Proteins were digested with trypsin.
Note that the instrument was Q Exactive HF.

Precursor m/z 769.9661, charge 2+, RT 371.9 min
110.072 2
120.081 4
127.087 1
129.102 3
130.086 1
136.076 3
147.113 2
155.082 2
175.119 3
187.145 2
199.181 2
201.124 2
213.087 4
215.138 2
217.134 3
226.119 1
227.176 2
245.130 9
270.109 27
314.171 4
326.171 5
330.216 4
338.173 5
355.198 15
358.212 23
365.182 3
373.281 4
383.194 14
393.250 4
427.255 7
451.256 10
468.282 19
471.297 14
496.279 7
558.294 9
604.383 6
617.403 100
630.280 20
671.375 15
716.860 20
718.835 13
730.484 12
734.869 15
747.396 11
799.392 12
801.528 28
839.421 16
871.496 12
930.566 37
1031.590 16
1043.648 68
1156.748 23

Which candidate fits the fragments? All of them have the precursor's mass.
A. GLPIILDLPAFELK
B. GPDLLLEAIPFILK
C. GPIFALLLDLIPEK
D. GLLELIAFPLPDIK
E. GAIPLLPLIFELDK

(B)
Matched b and y ions stand at 1 for A, 12 for B, 2 for C, 1 for D and 1 for E.

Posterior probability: 0.99
Fragment ions: immonium F at 120.081 | a2+ at 127.087 | y1-H2O+ at 129.102 | y1-NH3+ at 130.086 | y1+ at 147.113 | b2+ at 155.082 | int(LL-CO) at 199.181 | int(PD) at 213.087 | int(PF-CO) at 217.134 | int(LL) at 227.176 | int(PF) at 245.130 | b3+ at 270.109 | int(LEA) at 314.171 | int(PDL) at 326.171 | a4+ at 355.198 | int(IPF) at 358.212 | b4-H2O+ at 365.182 | y3+ at 373.281 | b4+ at 383.194 | int(LLEA) at 427.255 | a5+ at 468.282 | int(IPFI) at 471.297 | b5+ at 496.279 | y5+ at 617.403 | y6+ at 730.484 | y7+ at 801.528 | y8+ at 930.566 | y9+ at 1043.648 | y10+ at 1156.748